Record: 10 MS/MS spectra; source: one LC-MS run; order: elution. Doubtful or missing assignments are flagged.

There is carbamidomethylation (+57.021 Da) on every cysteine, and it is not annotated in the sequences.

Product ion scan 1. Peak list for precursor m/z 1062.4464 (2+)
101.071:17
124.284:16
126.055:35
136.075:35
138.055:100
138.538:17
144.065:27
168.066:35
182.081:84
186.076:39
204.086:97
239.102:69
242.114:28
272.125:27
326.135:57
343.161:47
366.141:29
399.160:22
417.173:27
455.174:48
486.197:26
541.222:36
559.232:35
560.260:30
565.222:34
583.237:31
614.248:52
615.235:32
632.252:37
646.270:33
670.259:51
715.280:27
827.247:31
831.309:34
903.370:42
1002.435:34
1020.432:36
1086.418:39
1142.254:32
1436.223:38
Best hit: TSTASESSSTVSSNQSQESGY - good
Peak annotations: 182.081 (y1), 239.102 (y2), 326.135 (y3), 670.259 (y6), 455.174 (y4), 343.161 (b4-H2O), 1086.418 (y10), 1020.432 (b11-H2O), 559.232 (b6-H2O), 136.075 (Y immonium), 565.222 (y5-H2O), 646.270 (b7-H2O), 583.237 (y5), 272.125 (b3-H2O), 417.173 (SSNQ internal), 101.071 (Q immonium)

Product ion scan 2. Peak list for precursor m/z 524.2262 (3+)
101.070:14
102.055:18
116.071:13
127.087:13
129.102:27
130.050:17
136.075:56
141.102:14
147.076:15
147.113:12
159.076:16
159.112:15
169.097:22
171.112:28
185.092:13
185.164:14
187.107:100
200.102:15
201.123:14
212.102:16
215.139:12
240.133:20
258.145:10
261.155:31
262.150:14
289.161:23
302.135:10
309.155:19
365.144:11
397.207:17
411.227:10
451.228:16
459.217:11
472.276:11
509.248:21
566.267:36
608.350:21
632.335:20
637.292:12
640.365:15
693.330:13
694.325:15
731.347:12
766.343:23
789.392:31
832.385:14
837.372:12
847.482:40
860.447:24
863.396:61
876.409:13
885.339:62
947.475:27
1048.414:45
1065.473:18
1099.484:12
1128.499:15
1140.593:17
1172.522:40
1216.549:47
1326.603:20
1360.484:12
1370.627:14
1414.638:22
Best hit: GGGNYGPGGSGGSGGYGGR - tentative
Peak annotations: 136.075 (Y immonium), 566.267 (y6), 289.161 (y3), 509.248 (y5), 1065.473 (y13)

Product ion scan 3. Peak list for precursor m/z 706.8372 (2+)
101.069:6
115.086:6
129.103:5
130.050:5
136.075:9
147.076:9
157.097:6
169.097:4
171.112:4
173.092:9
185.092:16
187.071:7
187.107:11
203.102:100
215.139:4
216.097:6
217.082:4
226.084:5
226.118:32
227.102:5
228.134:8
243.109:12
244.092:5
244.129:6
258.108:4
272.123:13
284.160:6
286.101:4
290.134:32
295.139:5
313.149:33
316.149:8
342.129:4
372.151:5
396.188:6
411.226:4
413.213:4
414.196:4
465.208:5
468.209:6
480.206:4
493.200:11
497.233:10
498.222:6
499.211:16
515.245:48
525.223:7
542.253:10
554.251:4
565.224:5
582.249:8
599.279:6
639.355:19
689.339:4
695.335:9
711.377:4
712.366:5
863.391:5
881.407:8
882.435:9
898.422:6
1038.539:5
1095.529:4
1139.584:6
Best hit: ADLNQGIGEPQSPS - firm
From protein: EF-hand domain-containing protein D2 (Efhd2, Q9D8Y0)
Position in protein: 63-76
Peak annotations: 203.102 (y2), 515.245 (y5), 313.149 (PQS internal), 226.118 (PQ internal), 290.134 (y3), 185.092 (y2-H2O), 272.123 (y3-H2O), 243.109 (NQ internal), 497.233 (y5-H2O), 542.253 (b5), 695.335 (b7-NH3), 582.249 (b6-NH3), 228.134 (LN internal), 881.407 (b9-NH3), 187.071 (b2), 525.223 (b5-NH3), 216.097 (QS internal), 898.422 (b9), 396.188 (b4-H2O), 498.222 (y5-NH3), 599.279 (b6), 227.102 (EP internal), 295.139 (PQS-H2O internal), 712.366 (b7), 413.213 (LNQG internal), 171.112 (GI internal), 414.196 (b4)

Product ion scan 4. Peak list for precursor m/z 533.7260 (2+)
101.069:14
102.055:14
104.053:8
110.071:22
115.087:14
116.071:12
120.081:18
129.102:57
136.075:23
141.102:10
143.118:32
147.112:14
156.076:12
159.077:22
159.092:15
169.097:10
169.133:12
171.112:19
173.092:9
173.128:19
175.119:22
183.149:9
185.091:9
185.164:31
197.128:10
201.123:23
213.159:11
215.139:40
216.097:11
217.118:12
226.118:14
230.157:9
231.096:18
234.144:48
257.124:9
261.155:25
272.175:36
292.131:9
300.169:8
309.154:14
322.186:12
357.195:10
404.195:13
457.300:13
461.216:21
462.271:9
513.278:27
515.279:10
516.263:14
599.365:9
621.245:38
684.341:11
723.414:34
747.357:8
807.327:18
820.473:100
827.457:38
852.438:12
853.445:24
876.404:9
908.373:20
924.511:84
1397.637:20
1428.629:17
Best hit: SATWCGPCK - good
From protein: Thioredoxin (Txn, P10639)
Position in protein: 28-36
Peak annotations: 129.102 (y1-H2O), 621.245 (y5), 159.077 (b2), 461.216 (y4), 908.373 (y7), 807.327 (y6), 159.092 (W immonium), 147.112 (y1), 404.195 (y3)

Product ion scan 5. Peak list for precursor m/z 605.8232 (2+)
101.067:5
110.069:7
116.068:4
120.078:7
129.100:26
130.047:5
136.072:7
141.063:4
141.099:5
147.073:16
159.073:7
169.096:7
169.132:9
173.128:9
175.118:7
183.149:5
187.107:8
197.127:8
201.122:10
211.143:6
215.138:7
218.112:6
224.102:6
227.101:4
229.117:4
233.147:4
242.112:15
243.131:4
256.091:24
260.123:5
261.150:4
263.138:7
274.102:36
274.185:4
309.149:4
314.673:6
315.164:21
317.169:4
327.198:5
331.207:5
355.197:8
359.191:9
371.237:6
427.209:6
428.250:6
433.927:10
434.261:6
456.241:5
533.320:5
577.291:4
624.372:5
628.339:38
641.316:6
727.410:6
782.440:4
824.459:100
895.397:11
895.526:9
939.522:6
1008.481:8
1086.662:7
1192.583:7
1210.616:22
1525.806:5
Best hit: ASDLPVPAEGVR - firm
From protein: Caldesmon 1 (Cald1, E9QA15)
Position in protein: 674-685
Peak annotations: 824.459 (y8), 628.339 (y6), 274.102 (b3), 256.091 (b3-H2O), 175.118 (y1), 159.073 (b2), 314.673 (y6++), 727.410 (y7), 331.207 (y3), 141.063 (b2-H2O), 274.185 (y2)

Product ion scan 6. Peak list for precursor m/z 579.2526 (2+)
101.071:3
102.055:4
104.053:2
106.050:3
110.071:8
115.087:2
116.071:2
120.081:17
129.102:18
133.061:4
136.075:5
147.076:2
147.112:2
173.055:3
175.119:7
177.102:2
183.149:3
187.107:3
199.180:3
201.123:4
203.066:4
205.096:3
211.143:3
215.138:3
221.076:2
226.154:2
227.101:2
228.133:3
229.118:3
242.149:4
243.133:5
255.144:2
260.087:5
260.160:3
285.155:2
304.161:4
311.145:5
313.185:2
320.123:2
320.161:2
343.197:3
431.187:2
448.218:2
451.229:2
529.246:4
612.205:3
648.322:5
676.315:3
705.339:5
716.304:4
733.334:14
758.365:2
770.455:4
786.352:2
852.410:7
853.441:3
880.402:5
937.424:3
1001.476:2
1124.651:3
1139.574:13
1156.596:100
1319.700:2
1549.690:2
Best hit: SGRGGNFGFGDS - firm
From protein: Heterogeneous nuclear ribonucleoproteins A2/B1 (Hnrnpa2b1, O88569)
Position in protein: 201-212
Peak annotations: 120.081 (F immonium), 733.334 (b8), 852.410 (a9), 880.402 (b9), 705.339 (a8), 648.322 (a7), 260.087 (y3-H2O), 529.246 (b6), 203.066 (y2-H2O), 716.304 (b8-NH3), 676.315 (b7), 937.424 (b10), 106.050 (y1), 221.076 (y2)

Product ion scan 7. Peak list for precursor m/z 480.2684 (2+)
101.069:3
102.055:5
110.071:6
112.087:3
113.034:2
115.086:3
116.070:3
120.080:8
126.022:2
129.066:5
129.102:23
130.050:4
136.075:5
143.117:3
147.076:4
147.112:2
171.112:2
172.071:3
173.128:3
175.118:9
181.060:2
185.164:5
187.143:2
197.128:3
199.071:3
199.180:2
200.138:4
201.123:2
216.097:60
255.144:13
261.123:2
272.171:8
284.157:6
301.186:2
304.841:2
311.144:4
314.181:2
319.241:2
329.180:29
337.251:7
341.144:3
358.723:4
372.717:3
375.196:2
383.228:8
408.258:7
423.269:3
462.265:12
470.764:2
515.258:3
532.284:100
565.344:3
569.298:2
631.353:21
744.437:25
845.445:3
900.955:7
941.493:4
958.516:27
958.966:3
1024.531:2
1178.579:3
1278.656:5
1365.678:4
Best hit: TNLVPYPR - good
Peak annotations: 532.284 (y4), 216.097 (b2), 329.180 (b3), 744.437 (y6), 631.353 (y5), 255.144 (y2-NH3), 175.118 (y1), 272.171 (y2), 136.075 (Y immonium), 515.258 (y4-NH3), 199.071 (b2-NH3), 112.087 (R-NH3 immonium), 197.128 (VP internal), 301.186 (a3), 261.123 (PY internal)

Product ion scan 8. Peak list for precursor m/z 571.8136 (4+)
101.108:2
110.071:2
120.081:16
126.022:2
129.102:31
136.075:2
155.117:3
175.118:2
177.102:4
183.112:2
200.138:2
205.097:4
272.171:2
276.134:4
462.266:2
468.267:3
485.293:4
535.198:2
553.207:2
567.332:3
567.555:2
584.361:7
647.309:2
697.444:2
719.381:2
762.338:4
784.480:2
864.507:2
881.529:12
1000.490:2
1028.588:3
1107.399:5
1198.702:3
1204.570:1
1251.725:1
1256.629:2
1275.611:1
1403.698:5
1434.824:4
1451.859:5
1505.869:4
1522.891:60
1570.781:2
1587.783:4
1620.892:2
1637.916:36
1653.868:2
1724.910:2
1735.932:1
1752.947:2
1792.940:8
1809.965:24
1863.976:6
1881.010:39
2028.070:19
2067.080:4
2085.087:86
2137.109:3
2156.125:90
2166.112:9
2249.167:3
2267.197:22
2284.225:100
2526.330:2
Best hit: KAGFAGDDAPRAVFPSIVGRPR - firm
Peak annotations: 2284.225 (parent), 2156.125 (y21), 2085.087 (y20), 1522.891 (y14), 1881.010 (y18), 1637.916 (y15), 1809.965 (y17), 2028.070 (y19), 120.081 (b3-H2O++), 881.529 (y8), 1792.940 (y17-NH3), 584.361 (y5), 1863.976 (y18-NH3), 1403.698 (b14), 1451.859 (y13), 177.102 (GF-CO internal), 762.338 (b8), 1434.824 (y13-NH3), 276.134 (AGF internal), 1587.783 (b16), 485.293 (y4), 2067.080 (y20-H2O), 205.097 (GF internal), 1505.869 (y14-NH3), 1198.702 (y11), 1028.588 (y9), 567.332 (y5-NH3), 468.267 (y4-NH3), 200.138 (b2), 647.309 (b7), 864.507 (y8-NH3), 1752.947 (y16), 1620.892 (y15-NH3), 183.112 (b2-NH3), 697.444 (y6), 272.171 (y2), 719.381 (y21+++), 175.118 (y1), 567.555 (parent-NH3++++), 784.480 (y7), 1256.629 (b13), 101.108 (a1), 1735.932 (y16-NH3)

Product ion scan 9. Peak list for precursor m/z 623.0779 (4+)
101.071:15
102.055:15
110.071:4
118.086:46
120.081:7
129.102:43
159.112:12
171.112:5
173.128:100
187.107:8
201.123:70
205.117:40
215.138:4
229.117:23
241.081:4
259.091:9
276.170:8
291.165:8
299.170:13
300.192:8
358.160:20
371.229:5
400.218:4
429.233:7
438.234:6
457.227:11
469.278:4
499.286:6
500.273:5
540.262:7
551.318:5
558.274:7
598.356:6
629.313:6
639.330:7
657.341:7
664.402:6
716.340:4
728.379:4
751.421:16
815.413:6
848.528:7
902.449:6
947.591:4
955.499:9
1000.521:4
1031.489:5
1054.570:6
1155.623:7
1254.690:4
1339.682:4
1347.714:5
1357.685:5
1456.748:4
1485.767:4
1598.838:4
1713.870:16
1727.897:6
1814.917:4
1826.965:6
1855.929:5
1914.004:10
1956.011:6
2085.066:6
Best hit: TVVEEVVDGKVVSSEVKEIEESV - good
From protein: Keratin, type I cytoskeletal 20 (Krt20, Q9D312)
Position in protein: 409-431
Peak annotations: 173.128 (a2), 201.123 (b2), 118.086 (y1), 205.117 (y2), 229.117 (VE internal), 358.160 (VEE internal), 102.055 (E immonium), 457.227 (VVEE internal), 1914.004 (b18), 259.091 (EE internal), 300.192 (b3), 187.107 (y2-H2O), 429.233 (b4), 558.274 (b5), 639.330 (b6-H2O), 1155.623 (b11), 540.262 (b5-H2O), 657.341 (b6), 815.413 (y7-H2O), 500.273 (KEIE internal), 371.229 (KEI internal), 241.081 (EE-H2O internal), 1814.917 (y17-H2O), 400.218 (VDGK internal), 1254.690 (b12)

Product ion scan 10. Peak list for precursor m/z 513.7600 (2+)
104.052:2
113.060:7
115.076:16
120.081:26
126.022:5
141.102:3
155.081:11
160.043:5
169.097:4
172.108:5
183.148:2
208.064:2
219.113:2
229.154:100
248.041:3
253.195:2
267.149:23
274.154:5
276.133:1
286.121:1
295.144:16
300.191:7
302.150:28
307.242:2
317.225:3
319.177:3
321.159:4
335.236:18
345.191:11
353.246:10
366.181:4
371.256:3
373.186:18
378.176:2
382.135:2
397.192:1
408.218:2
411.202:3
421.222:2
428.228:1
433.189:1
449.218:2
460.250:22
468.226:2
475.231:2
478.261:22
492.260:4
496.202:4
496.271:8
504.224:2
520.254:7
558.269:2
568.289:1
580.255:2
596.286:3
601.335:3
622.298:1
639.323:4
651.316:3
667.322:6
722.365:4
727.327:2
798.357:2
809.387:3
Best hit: FFMPGFAPL - fair
Peak annotations: 229.154 (y2), 302.150 (PGF internal), 120.081 (F immonium), 267.149 (a2), 373.186 (PGFA internal), 295.144 (b2), 300.191 (y3), 601.335 (y6), 580.255 (b5), 727.327 (b6), 104.052 (M immonium), 798.357 (b7), 433.189 (FMPG internal), 286.121 (MPG internal), 276.133 (GFA internal)

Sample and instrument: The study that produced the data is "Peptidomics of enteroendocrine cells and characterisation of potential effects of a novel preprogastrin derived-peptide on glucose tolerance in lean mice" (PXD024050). Sample origin: Mus musculus. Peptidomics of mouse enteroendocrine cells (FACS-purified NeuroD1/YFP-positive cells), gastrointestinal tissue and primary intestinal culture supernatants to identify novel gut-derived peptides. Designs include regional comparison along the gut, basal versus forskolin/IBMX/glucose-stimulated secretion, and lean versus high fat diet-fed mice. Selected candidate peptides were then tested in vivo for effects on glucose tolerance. These peptides were analyzed without prior protease digestion. Run on Q Exactive.